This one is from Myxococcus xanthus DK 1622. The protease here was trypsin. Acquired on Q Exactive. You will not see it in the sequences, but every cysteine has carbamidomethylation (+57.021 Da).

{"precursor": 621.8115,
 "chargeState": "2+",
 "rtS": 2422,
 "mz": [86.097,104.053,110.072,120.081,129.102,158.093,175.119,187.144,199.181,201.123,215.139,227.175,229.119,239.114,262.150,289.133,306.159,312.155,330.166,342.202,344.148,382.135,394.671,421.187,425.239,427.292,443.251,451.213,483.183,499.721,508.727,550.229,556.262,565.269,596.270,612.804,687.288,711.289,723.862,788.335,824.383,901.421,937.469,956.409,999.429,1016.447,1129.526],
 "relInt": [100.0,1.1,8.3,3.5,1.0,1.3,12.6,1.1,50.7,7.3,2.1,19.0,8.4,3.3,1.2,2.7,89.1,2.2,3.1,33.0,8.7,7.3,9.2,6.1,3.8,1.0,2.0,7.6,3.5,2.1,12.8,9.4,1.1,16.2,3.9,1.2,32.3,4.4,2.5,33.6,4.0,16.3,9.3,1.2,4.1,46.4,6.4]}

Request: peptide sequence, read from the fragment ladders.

Precursor at m/z 621.8115 and 2+, hence neutral mass 1241.608 Da.

From the C-terminus, the y series, with water plus one proton (19.018) as its origin:
y1 175.119: +156.101 = R
y2 306.159: +131.040 = M
y3 421.187: +115.028 = D
y4 550.229: +129.042 = E
y5 687.288: +137.059 = H
y6 788.335: +101.047 = T
y7 901.421: +113.086 = L/I
y8 1016.447: +115.026 = D
y9 1129.526: +113.079 = L/I
Last y ion to whole peptide (MH+): 113.09 = L/I

b ladder from the N-terminus, baseline proton = 1.007:
b2 227.175: +226.168 = possibly L/I + L/I
b3 342.202: +115.027 = D
b(n) 937.469: +595.267 = a stretch that the mass alone does not identify
From the last b ion to the whole peptide (MH+, less water): 287.14 = a gap, perhaps M + R, or T + W

ILDLTHEDMR matches; calculated mass 1241.607 Da. Telling L from I takes more than these masses.

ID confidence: 99%
Ions assigned: L/I immonium 86.097, M immonium 104.053, H immonium 110.072, y1-NH3 158.093, y1 175.119, LT-CO internal 187.144, a2 199.181, LD-CO internal 201.123, LT internal 215.139, b2 227.175, LD internal 229.119, TH internal 239.114, y2-NH3 289.133, y2 306.159, DLT-H2O internal 312.155, DLT internal 330.166, b3 342.202, y5^2+ 344.148, HED internal 382.135, y6^2+ 394.671, y3 421.187, LDLT internal 443.251, y7^2+ 451.213, THED internal 483.183, y8-H2O^2+ 499.721, y8^2+ 508.727, y4 550.229, y9-H2O^2+ 556.262, y9^2+ 565.269, precursor-H2O^2+ 612.804, y5 687.288, y6 788.335, y7 901.421, b8 937.469, y8-NH3 999.429, y8 1016.447, y9 1129.526